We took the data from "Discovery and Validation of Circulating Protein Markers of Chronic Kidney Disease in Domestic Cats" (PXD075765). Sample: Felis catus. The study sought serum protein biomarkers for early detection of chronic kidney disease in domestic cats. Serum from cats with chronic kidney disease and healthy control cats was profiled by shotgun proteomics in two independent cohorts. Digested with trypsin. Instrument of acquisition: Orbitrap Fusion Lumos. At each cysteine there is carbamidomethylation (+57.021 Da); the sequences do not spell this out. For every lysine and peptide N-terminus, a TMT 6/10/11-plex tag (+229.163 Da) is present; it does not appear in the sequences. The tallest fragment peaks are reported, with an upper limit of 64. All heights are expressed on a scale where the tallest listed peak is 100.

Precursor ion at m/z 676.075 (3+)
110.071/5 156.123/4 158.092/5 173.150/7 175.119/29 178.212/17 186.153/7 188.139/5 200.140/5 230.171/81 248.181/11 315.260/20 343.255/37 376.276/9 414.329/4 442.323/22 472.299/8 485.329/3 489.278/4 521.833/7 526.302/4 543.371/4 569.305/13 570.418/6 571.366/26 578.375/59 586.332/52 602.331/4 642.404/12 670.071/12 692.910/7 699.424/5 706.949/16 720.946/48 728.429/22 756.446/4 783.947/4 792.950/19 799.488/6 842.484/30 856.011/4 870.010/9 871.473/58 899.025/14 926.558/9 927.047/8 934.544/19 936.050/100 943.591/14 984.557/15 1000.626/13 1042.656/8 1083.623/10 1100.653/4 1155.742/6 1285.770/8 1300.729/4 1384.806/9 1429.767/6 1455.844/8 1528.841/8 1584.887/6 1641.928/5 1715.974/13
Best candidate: LVEAGGDLVKPGGSLR
Certainty: 99%
Explained intensity: 69%
Cleavages seen: 13 of 15
From protein: IgH variable region (A0A291NGT9)
Position in protein: 23-38
Protein's organism: Felis catus
Termini: one end was not made by the enzyme
Annotation: y1-NH3 158.092, y1 175.119, tag ion 230.171, a1 315.260, b1 343.255, a2 414.329, b2 442.323, y7++ 472.299, y5 489.278, y8++ 521.833, a3 543.371, y6-NH3 569.305, internal LVK 570.418, b3 571.366, y9++ 578.375, y6 586.332, b4 642.404, prec-H2O+++ 670.071, y12++ 692.910, b5 699.424, b10++ 720.946, y13++ 728.429, b6 756.446, y14-H2O++ 783.947, y14++ 792.950, y15++ 842.484, b14++ 870.010, b7 871.473, b15++ 926.558, y7 943.591, b8 984.557, y8 1042.656, b9 1083.623, y9 1155.742, y12 1384.806, y13 1455.844, y14 1584.887